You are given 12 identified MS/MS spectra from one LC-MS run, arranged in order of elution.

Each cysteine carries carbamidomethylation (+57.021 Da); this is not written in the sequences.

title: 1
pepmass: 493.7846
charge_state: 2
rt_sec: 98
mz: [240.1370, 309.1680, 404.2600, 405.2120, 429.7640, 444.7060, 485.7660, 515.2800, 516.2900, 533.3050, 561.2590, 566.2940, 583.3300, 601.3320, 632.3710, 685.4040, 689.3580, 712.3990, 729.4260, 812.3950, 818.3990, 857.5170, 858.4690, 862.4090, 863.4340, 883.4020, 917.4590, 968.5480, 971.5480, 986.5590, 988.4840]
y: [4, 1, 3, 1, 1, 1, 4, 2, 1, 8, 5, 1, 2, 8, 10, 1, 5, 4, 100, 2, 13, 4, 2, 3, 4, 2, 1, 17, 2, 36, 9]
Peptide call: EKPVETRK
Conf.: near certain, 99%
Precursor mass error: -1.0 ppm
Share of listed intensity explained: 66%
Bonds covered: 5 of 7
Marked peaks: 240.14 b2-18 | 404.26 y3 | 533.31 y4 | 632.37 y5 | 712.40 y6-17 | 729.43 y6 | 857.52 y7 | 986.56 precursor

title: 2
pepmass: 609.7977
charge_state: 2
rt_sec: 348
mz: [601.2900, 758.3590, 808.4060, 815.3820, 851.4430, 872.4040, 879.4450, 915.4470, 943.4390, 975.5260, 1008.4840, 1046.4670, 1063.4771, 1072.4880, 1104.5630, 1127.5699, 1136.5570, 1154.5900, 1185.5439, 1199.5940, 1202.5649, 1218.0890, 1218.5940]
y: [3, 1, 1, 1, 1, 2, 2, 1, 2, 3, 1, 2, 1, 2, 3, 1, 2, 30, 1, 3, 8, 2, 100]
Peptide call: RM[Oxidation]GPGATAGGAEK
Conf.: very likely, 90%
Precursor mass error: -1.2 ppm
Share of listed intensity explained: 67%
Bonds covered: 6 of 12
Marked peaks: 601.29 precursor-17^2 | 758.36 b8 | 808.41 b10-64 | 815.38 b9 | 872.40 b10 | 879.45 b11-64 | 915.45 y11 | 943.44 b11 | 1008.48 b12-64 | 1072.49 b12 | 1218.59 precursor

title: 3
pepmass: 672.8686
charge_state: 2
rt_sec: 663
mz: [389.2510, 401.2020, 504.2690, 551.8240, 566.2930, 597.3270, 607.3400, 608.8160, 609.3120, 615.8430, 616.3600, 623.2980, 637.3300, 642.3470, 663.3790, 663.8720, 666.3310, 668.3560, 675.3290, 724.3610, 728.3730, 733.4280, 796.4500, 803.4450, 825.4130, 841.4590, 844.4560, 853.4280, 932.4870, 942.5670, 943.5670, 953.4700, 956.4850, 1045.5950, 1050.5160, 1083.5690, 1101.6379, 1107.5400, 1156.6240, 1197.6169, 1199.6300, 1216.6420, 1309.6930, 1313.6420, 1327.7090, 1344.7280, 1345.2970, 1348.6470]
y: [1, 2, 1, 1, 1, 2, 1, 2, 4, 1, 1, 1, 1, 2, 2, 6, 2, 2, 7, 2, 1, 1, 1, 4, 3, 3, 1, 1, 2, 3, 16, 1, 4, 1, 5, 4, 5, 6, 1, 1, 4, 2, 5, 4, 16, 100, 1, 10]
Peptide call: KGNLEWLDKNK
Conf.: very likely, 90%
Precursor mass error: +2.2 ppm
Share of listed intensity explained: 50%
Bonds covered: 6 of 10
Marked peaks: 389.25 y3 | 608.82 y10^2 | 663.87 precursor-18^2 | 728.37 b6 | 803.45 y6 | 841.46 b7 | 932.49 y7 | 956.49 b8 | 1216.64 y10 | 1344.73 precursor

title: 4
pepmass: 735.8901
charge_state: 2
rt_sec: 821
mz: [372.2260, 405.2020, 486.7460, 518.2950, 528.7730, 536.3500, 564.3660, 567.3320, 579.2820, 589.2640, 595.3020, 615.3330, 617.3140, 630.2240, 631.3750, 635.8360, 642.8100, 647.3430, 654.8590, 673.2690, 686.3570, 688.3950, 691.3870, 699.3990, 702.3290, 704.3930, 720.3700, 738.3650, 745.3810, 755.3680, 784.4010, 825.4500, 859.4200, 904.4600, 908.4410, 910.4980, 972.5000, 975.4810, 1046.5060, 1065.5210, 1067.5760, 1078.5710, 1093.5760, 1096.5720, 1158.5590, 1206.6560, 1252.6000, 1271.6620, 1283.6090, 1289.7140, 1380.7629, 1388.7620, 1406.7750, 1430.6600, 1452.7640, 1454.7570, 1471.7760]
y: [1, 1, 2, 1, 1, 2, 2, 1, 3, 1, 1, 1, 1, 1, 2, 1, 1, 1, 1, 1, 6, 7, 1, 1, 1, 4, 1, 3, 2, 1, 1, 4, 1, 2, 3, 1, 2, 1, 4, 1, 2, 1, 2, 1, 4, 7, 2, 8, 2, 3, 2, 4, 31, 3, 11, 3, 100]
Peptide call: VTLGQM[Oxidation]HGLLTER
Conf.: very likely, 90%
Precursor mass error: -0.3 ppm
Share of listed intensity explained: 14%
Bonds covered: 9 of 12
Marked peaks: 405.20 y3 | 486.75 y8^2 | 518.30 y4 | 579.28 y10^2 | 631.38 y5 | 635.84 y11^2 | 686.36 y12^2 | 688.40 y6 | 825.45 y7 | 972.50 y8 | 1093.58 y10-64 | 1206.66 y11-64

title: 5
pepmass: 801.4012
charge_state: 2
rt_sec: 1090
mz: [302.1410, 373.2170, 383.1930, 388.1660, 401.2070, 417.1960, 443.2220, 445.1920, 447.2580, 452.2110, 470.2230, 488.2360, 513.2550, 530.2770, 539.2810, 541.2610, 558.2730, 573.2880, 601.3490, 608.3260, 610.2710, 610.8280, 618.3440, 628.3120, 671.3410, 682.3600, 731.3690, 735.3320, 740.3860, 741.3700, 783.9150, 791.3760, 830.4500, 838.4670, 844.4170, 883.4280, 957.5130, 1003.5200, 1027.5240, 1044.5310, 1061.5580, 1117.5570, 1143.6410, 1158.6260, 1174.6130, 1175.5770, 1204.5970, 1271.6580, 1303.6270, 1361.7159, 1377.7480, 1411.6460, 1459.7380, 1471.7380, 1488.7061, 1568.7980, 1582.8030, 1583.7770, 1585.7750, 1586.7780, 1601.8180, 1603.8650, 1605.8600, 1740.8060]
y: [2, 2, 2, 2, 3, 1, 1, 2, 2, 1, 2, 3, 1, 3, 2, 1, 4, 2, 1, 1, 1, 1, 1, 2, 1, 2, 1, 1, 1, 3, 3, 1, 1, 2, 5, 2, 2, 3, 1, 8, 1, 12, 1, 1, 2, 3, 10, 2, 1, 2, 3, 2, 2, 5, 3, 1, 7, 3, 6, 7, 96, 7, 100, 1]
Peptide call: LGCNISINEDITPR
Conf.: very likely, 90%
Precursor mass error: -0.0 ppm
Share of listed intensity explained: 10%
Bonds covered: 7 of 13
Marked peaks: 373.22 y3 | 445.19 b4 | 530.28 a5 | 558.27 b5 | 740.39 b7-18 | 741.37 b7-17 | 844.42 y7 | 957.51 y8 | 1027.52 y9-17 | 1044.53 y9 | 1271.66 y11 | 1488.71 y13

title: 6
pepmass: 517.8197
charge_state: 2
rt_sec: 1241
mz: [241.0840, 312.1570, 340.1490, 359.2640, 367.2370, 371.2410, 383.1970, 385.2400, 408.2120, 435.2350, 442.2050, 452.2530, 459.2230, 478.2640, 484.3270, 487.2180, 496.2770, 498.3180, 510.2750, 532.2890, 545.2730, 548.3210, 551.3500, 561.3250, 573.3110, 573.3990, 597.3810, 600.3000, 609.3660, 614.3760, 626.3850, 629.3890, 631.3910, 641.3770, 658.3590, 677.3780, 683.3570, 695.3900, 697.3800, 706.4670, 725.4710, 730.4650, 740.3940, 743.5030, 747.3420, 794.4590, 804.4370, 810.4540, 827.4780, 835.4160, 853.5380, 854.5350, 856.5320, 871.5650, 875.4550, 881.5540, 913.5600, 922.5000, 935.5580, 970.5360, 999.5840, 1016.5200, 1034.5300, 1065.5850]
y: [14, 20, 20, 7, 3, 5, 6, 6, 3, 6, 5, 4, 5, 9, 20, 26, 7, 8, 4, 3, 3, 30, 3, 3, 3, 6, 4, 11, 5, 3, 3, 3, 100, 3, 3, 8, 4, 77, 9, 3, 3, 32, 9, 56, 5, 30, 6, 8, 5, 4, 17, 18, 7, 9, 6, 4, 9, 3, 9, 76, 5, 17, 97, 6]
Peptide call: YQGLTILVK
Conf.: very likely, 90%
Precursor mass error: +7.4 ppm
Share of listed intensity explained: 13%
Bonds covered: 4 of 8
Marked peaks: 359.26 y3 | 545.27 b5-18 | 573.40 y5 | 658.36 b6-18 | 743.50 y7 | 853.54 y8-18 | 854.54 y8-17 | 871.57 y8

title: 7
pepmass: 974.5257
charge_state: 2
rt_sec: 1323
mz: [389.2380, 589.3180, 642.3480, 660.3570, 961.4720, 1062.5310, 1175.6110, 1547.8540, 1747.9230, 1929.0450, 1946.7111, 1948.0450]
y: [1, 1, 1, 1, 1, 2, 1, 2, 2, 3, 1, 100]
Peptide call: SISLTSALLTEKDAELEK
Conf.: very likely, 90%
Precursor mass error: -2.2 ppm
Share of listed intensity explained: 95%
Bonds covered: 7 of 17
Marked peaks: 389.24 y3 | 589.32 b6 | 642.35 b7-18 | 660.36 b7 | 961.47 y8 | 1062.53 y9 | 1175.61 y10 | 1747.92 y16 | 1948.05 precursor

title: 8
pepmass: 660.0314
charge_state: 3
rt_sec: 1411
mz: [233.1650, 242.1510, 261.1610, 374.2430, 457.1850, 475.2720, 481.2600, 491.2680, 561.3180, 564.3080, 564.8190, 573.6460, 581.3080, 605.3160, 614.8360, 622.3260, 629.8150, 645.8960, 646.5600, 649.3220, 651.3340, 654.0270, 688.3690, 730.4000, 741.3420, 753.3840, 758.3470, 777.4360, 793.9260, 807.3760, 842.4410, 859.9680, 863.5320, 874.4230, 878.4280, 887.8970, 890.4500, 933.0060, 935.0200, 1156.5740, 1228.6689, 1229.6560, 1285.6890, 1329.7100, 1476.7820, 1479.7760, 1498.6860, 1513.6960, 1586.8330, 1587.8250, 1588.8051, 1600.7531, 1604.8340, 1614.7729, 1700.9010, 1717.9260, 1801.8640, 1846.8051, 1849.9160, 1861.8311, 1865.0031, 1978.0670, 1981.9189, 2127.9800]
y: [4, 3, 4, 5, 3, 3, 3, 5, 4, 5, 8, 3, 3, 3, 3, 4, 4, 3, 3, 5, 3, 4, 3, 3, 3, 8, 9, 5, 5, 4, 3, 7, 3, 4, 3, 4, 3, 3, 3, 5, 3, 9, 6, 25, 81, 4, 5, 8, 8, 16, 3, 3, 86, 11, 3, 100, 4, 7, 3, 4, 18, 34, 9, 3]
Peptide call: LFLQFTTGTDRAPVGGLGK
Conf.: very likely, 90%
Precursor mass error: +2.0 ppm
Share of listed intensity explained: 67%
Bonds covered: 8 of 18
Marked peaks: 233.17 a2 | 242.15 int(LQ) | 261.16 b2 | 374.24 b3 | 564.31 y12^2 | 614.84 y13^2 | 654.03 precursor-18^3 | 793.93 b15-18^2 | 933.01 y18^2 | 1228.67 y13 | 1329.71 y14 | 1476.78 y15 | 1586.83 b15-18 | 1587.83 b15-17 | 1604.83 b15 | 1700.90 y17-17 | 1717.93 y17 | 1865.00 y18 | 1978.07 precursor

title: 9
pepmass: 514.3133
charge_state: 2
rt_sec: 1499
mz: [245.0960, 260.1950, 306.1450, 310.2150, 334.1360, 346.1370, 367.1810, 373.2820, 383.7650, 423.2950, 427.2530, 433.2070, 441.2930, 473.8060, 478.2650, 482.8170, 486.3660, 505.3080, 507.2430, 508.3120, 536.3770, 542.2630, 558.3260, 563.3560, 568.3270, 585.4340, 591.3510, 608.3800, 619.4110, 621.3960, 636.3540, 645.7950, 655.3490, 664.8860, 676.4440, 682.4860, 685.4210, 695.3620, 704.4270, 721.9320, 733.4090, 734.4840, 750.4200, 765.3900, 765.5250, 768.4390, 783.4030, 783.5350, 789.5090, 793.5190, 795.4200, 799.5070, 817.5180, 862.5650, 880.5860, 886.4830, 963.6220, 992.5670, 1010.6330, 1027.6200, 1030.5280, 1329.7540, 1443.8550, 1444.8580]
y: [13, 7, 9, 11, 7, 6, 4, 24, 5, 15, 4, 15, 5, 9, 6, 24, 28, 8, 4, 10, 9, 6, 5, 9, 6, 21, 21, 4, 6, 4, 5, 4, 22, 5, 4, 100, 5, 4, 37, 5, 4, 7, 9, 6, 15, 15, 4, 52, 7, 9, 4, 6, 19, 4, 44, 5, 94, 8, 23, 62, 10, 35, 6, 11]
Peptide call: M[Oxidation]PTPVILLK
Conf.: near certain, 99%
Precursor mass error: -2.6 ppm
Share of listed intensity explained: 55%
Bonds covered: 7 of 8
Marked peaks: 245.10 b2 | 260.20 y2 | 310.22 int(PVI) | 373.28 y3 | 423.30 int(PVIL) | 478.27 b5-64 | 486.37 y4 | 505.31 precursor-18^2 | 508.31 int(PTPVI) | 536.38 int(PVILL) | 542.26 b5 | 585.43 y5 | 591.35 b6-64 | 621.40 int(PTPVIL) | 655.35 b6 | 682.49 y6 | 750.42 b7-18 | 765.53 y7-18 | 768.44 b7 | 783.54 y7 | 817.52 b8-64 | 880.59 y8 | 1027.62 precursor

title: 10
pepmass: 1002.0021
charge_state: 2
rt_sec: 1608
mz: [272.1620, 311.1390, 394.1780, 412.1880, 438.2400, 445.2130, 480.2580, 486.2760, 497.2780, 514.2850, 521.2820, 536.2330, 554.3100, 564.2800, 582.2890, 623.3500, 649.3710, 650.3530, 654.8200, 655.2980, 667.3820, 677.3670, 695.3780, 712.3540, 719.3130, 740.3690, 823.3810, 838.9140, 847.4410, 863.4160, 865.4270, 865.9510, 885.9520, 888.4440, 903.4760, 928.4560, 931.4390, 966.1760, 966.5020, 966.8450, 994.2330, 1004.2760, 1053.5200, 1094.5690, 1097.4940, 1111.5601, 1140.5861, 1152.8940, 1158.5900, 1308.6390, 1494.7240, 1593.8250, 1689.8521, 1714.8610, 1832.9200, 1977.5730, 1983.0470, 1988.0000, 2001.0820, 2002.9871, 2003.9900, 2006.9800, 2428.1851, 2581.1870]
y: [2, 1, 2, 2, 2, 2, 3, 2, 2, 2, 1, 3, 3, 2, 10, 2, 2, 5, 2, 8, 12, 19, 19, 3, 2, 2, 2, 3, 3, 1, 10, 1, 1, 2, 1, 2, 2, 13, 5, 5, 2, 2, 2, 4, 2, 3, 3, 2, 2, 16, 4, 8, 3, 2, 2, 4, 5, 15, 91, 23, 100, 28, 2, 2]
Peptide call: YFTLGLPTGSTPLGCYQK
Conf.: very likely, 90%
Precursor mass error: +1.3 ppm
Share of listed intensity explained: 22%
Bonds covered: 8 of 17
Marked peaks: 311.14 b2 | 394.18 b3-18 | 412.19 b3 | 438.24 y3 | 564.28 b5-18 | 582.29 b5 | 654.82 y12^2 | 655.30 y5 | 667.38 a6 | 677.37 b6-18 | 695.38 b6 | 865.43 y7 | 1053.52 y9 | 1308.64 y12

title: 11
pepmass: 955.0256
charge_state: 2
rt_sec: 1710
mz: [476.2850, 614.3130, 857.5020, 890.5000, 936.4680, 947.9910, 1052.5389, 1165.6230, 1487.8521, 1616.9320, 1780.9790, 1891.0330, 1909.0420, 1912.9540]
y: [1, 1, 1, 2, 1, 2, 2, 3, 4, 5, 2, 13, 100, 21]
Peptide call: EYKPLIIYNAIDSLTR
Conf.: very likely, 90%
Precursor mass error: +0.5 ppm
Share of listed intensity explained: 73%
Bonds covered: 5 of 15
Marked peaks: 476.29 y4 | 614.31 b5-17 | 857.50 b7 | 890.50 y15^2 | 1052.54 y9 | 1165.62 y10 | 1616.93 y14 | 1909.04 precursor

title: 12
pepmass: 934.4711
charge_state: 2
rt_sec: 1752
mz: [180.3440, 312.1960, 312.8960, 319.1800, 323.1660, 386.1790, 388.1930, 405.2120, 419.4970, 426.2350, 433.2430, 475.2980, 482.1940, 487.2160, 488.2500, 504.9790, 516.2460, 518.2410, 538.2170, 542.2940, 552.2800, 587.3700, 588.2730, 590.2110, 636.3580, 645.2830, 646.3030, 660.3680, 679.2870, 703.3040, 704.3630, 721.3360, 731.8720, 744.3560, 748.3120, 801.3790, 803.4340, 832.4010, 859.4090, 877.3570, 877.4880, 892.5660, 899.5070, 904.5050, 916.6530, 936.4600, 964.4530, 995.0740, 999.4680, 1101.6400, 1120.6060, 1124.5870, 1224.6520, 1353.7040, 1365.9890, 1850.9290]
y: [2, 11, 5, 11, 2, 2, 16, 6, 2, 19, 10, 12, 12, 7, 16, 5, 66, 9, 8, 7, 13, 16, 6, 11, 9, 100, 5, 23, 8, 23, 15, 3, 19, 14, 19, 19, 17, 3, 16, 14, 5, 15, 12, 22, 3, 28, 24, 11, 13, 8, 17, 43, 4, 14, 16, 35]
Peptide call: [Gln->pyro-Glu]-QYLQEVGYTDTILDVK
Conf.: very likely, 90%
Precursor mass error: +1.4 ppm
Share of listed intensity explained: 43%
Bonds covered: 7 of 15
Marked peaks: 388.19 b3 | 405.21 int(YLQ) | 488.25 a4 | 516.25 b4 | 587.37 y5 | 645.28 b5 | 731.87 y13-18^2 | 744.36 b6 | 801.38 b7 | 904.51 y8 | 964.45 b8 | 1124.59 y10

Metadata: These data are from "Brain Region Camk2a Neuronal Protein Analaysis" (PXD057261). Derived from Mus musculus. Camk2a+ excitatory neurons in mice were labelled in vivo with a cell-type-specific BONCAT tool (mutant PheRS expressed under Camk2a-Cre), brain regions were dissected, and labelled nascent proteins were enriched and analysed by LC-MS. These runs compare cortex from a BONCAT transgenic mouse with a wild-type background control to identify labelled neuronal proteins. The sample: extract: BONCAT-labelled protein enrichment (DBCO beads). Digested with trypsin. Measurements were performed with timsTOF Pro as the instrument.